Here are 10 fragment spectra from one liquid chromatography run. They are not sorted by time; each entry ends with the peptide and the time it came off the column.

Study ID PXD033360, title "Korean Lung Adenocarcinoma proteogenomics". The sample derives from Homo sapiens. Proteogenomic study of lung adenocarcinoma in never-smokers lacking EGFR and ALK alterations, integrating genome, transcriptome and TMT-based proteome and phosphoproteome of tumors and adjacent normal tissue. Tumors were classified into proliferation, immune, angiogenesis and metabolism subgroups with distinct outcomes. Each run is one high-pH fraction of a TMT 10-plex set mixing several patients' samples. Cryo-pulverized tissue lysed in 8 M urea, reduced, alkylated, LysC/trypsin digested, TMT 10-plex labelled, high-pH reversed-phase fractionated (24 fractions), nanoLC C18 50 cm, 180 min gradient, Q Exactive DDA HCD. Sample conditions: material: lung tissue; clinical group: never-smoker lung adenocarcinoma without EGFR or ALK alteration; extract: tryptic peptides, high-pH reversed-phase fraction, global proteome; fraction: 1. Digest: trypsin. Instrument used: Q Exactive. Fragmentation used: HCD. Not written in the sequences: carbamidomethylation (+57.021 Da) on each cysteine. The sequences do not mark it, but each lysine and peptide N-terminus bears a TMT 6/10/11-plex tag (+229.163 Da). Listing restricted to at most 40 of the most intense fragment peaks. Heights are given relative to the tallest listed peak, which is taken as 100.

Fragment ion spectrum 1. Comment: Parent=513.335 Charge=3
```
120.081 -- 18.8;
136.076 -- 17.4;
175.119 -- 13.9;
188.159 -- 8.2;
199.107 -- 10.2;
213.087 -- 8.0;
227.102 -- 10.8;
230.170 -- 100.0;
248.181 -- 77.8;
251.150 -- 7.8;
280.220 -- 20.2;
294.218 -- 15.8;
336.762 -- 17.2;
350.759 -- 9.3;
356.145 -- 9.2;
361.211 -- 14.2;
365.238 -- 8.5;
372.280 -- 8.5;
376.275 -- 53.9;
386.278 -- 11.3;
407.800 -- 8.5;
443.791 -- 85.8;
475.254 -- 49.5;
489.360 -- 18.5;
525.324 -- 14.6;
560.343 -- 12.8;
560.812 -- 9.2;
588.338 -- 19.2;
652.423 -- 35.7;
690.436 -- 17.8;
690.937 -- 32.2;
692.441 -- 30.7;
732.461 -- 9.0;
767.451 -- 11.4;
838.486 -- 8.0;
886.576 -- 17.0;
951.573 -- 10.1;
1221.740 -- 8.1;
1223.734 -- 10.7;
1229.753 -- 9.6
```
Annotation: tag ion = 230.170, b(4)++ = 443.791, y(1) = 376.275, y(3) = 652.423, y(2) = 489.360, Imm-Y = 136.076, b(4) = 886.576, b(1)++ = 294.218, b(5)++ = 525.324, y(4) = 767.451, b(3)++ = 386.278, y(6) = 951.573, b(2)++ = 350.759, y(5) = 838.486
Best match: KLADYLK - secure
tR = 132.0 min

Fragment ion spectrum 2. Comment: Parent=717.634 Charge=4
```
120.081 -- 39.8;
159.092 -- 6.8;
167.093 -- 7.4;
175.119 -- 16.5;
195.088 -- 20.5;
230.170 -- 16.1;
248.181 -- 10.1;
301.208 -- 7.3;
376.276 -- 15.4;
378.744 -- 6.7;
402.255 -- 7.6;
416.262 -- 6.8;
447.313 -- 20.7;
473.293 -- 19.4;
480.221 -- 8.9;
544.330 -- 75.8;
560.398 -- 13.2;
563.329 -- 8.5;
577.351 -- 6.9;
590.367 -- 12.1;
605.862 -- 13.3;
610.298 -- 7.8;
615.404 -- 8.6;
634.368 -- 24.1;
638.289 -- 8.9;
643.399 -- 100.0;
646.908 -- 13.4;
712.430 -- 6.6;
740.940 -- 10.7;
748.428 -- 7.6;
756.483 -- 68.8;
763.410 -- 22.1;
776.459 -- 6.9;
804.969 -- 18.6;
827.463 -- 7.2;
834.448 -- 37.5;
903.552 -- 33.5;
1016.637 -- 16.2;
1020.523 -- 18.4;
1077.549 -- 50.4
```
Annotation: b(5) = 643.399, b(4) = 544.330, b(6) = 756.483, y(10) = 1077.549, Imm-F = 120.081, y(8) = 834.448, b(7) = 903.552, y(6) = 634.368, y(7) = 763.410, internal HG = 195.088, b(3) = 473.293, y(9) = 1020.523, y(1) = 175.119, b(8) = 1016.637, tag ion = 230.170, b(10)++ = 605.862, a(5) = 615.404, y(5) = 563.329, b(2) = 402.255, b(13)++ = 748.428, internal HG-CO = 167.093, b(1) = 301.208, b(15)++ = 827.463, b(9)++ = 577.351, Imm-W = 159.092, y(4) = 416.262
Best match: ATAAVIFLHGLGDTGHGWAEAFAGIR - secure
tR = 172.2 min

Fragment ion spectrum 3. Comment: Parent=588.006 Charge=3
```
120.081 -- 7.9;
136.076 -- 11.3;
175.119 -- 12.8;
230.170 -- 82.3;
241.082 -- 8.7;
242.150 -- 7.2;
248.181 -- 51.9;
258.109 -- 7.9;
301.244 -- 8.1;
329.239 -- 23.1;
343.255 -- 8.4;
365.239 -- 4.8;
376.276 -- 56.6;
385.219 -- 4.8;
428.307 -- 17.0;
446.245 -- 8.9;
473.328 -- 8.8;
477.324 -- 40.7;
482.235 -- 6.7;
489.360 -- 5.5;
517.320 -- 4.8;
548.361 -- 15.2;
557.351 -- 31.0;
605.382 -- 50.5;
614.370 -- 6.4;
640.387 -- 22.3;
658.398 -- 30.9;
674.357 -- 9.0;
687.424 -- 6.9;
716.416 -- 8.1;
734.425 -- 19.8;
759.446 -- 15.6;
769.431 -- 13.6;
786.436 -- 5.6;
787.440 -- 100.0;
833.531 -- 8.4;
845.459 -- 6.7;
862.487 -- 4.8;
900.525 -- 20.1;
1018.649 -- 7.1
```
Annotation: b(5) = 787.440, tag ion = 230.170, y(1) = 376.276, y(4) = 605.382, y(2) = 477.324, b(3) = 557.351, b(4) = 658.398, b(1) = 329.239, b(4)-H2O = 640.387, b(6) = 900.525, y(5) = 734.425, b(2) = 428.307, a(5) = 759.446, y(3) = 548.361, b(5)-H2O = 769.431, a(1) = 301.244, y(5)-H2O = 716.416, internal QE = 258.109, internal LQ = 242.150, y(6)-NH3 = 845.459, y(6) = 862.487
Best match: VVETELQEGATK - secure
tR = 129.6 min

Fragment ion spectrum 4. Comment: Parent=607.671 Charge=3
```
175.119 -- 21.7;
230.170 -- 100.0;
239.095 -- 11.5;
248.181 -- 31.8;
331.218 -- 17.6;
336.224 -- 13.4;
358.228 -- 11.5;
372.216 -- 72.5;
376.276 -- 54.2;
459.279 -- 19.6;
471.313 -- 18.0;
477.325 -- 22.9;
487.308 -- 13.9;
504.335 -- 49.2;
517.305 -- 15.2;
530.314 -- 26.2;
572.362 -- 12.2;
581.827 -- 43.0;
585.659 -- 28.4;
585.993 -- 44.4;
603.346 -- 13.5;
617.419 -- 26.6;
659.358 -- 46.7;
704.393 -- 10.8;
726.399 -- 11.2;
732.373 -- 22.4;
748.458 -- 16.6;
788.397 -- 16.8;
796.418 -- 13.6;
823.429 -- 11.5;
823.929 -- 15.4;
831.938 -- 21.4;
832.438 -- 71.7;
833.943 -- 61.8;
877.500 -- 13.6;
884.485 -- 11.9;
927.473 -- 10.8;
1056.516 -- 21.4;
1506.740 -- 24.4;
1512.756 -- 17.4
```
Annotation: tag ion = 230.170, y(1) = 376.276, y(2) = 504.335, b(4) = 659.358, y(7)++ = 581.827, y(3) = 617.419, b(3) = 530.314, b(7)-NH3 = 1056.516, b(2) = 459.279, b(1) = 331.218, b(5) = 788.397, y(4) = 748.458, y(6)++ = 517.305, y(2)-NH3 = 487.308, y(5) = 877.500, b(6)-NH3 = 927.473
Best match: TQAEEREMIQK - secure
tR = 101.2 min

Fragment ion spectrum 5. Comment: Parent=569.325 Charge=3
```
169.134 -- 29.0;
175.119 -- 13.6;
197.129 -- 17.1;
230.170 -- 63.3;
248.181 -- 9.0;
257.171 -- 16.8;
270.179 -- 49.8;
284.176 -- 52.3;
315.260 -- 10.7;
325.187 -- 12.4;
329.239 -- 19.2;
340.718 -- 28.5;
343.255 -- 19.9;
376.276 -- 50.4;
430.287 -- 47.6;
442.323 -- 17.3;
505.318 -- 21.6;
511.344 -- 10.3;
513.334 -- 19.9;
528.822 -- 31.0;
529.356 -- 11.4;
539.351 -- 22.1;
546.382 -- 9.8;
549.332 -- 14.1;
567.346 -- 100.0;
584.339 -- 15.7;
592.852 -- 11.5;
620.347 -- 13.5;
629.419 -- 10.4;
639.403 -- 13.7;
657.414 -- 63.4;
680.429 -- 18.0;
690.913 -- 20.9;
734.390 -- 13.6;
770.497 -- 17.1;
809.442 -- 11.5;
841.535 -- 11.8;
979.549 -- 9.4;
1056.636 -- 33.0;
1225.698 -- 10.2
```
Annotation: b(4) = 657.414, tag ion = 230.170, y(1) = 376.276, y(2) = 505.318, b(1) = 329.239, b(2) = 442.323, b(5) = 770.497, b(4)-H2O = 639.403, y(4) = 734.390, y(3) = 620.347, b(6) = 841.535, b(3) = 529.356, a(4) = 629.419, b(3)-H2O = 511.344
Best match: VISQIAMNDEK - secure
tR = 140.6 min

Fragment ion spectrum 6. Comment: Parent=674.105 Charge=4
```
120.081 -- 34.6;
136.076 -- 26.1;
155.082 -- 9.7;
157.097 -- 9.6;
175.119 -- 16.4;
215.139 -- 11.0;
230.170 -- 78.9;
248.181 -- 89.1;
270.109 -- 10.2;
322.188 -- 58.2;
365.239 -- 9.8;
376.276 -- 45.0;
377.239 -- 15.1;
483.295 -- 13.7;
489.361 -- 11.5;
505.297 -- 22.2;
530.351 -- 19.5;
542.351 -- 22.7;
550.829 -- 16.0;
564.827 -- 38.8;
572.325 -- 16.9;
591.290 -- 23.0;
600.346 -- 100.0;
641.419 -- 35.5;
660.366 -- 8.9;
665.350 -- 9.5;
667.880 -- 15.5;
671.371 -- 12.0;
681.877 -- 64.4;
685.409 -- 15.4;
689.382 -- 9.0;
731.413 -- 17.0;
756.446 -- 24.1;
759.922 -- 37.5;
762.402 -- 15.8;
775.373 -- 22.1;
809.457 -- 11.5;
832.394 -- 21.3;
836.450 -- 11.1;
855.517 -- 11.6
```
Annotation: b(6)++ = 600.346, tag ion = 230.170, b(7)++ = 681.877, y(2) = 322.188, b(5)++ = 564.827, b(9)++ = 759.922, Imm-F = 120.081, Imm-Y = 136.076, y(5) = 591.290, y(7) = 775.373, y(8) = 832.394, b(8)++ = 731.413, y(1) = 175.119, b(4)++ = 483.295, internal LT = 215.139, internal PGD = 270.109, internal GP = 155.082, internal VG = 157.097
Best match: KYNTYAYVGLTEGPSPGDFR - secure
tR = 148.2 min

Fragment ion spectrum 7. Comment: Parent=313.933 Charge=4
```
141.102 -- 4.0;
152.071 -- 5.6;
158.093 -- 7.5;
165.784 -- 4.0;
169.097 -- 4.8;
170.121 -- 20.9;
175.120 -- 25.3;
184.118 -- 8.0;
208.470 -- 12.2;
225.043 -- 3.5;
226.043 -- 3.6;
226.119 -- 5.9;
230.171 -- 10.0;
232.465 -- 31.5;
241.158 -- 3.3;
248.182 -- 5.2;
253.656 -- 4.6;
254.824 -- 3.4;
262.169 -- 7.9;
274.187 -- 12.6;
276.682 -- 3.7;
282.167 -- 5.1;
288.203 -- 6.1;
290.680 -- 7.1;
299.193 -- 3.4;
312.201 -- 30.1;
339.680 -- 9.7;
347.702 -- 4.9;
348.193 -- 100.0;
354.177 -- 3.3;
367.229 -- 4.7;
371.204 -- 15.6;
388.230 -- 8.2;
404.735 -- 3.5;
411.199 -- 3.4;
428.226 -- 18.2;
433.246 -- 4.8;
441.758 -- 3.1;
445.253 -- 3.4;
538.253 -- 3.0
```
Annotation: b(4)++ = 348.193, b(4)+++ = 232.465, y(1) = 175.120, y(4)-NH3 = 428.226, y(3)-NH3 = 371.204, y(2) = 274.187, tag ion = 230.171, b(4)-NH3++ = 339.680, y(3) = 388.230, b(1)++ = 184.118, b(2)++ = 262.169, y(1)-NH3 = 158.093, b(3)++ = 290.680, b(3)-NH3++ = 282.167, b(6)++ = 433.246, y(6)++++ = 169.097, b(1) = 367.229, b(2)-NH3++ = 253.656, b(5)++ = 404.735, y(4) = 445.253
Best match: HRGDLGNVR - secure
tR = 58.6 min

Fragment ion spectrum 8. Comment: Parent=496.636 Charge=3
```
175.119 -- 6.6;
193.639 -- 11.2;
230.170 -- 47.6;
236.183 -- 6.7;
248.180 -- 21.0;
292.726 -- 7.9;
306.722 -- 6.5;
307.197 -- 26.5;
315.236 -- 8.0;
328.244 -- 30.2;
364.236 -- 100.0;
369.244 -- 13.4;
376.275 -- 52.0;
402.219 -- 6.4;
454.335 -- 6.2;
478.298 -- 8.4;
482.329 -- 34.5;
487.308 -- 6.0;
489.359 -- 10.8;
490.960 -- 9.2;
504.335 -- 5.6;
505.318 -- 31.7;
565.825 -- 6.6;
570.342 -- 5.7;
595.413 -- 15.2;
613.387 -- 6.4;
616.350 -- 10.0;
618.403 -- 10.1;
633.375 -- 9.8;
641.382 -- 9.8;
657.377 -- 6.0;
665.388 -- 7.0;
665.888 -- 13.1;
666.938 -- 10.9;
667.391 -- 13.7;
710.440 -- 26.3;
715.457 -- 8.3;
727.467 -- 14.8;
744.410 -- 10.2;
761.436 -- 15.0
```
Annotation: b(4)++ = 364.236, y(1) = 376.275, tag ion = 230.170, b(2)-NH3 = 482.329, y(2) = 505.318, b(4)-NH3 = 710.440, b(3)-NH3 = 595.413, y(4) = 761.436, b(4) = 727.467, b(1)++ = 193.639, y(4)-NH3 = 744.410, y(3)-NH3 = 616.350, y(3) = 633.375, p-NH3+++ = 490.960, b(3)++ = 306.722, y(2)-H2O = 487.308
Best match: RLLDQQEK - secure
tR = 96.6 min

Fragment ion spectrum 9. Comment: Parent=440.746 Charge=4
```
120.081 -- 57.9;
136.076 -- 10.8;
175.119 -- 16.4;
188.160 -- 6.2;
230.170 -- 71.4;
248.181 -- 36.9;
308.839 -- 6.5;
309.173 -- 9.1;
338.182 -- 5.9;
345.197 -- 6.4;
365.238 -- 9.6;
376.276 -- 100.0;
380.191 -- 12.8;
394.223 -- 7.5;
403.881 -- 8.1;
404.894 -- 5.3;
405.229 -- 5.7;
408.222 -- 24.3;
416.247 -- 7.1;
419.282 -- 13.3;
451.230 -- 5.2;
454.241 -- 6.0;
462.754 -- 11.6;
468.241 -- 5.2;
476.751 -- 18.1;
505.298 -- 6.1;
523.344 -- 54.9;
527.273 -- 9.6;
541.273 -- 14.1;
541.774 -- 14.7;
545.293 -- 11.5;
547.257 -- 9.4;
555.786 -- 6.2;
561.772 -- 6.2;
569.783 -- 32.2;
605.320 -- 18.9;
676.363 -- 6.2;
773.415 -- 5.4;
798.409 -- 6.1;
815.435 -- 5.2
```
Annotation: y(1) = 376.276, tag ion = 230.170, Imm-F = 120.081, y(2) = 523.344, b(7)++ = 569.783, b(4)++ = 408.222, b(5)++ = 476.751, b(6)++ isotope = 541.774, b(6)++ = 541.273, b(7)+++ = 380.191, b(2) = 545.293, b(1) = 416.247, b(4)-NH3 = 798.409, b(4) = 815.435, b(5)-NH3++ = 468.241
Best match: WENRHEGVFK - secure
tR = 104.5 min

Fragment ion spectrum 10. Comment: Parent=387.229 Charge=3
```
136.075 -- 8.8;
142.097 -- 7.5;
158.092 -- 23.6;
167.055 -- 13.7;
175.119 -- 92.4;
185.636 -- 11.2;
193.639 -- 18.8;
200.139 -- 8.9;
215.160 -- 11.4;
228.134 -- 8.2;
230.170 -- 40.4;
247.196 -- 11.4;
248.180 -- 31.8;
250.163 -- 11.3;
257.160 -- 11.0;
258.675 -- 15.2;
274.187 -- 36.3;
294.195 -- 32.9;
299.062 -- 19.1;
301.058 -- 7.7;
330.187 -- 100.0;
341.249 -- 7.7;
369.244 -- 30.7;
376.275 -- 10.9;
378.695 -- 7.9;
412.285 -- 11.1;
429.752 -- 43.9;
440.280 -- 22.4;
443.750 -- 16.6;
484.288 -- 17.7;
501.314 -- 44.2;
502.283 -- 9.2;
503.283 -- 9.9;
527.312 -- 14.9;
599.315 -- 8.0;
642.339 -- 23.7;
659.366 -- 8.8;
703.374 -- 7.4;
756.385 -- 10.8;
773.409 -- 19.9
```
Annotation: b(4)++ = 330.187, y(1) = 175.119, y(4) = 501.314, tag ion = 230.170, y(2) = 274.187, b(4)-NH3 = 642.339, y(1)-NH3 = 158.092, b(2)-NH3 = 440.280, b(5) = 773.409, b(1)++ = 193.639, y(4)-NH3 = 484.288, b(6)++ = 443.750, b(3)-NH3 = 527.312, y(2)-NH3 = 257.160, b(5)-NH3 = 756.385, internal NL-CO = 200.139, b(4) = 659.366, internal NL = 228.134, y(5)-NH3 = 599.315, b(5)-NH3++ = 378.695, y(6) = 703.374
Best match: RASDNLVR - secure
tR = 70.9 min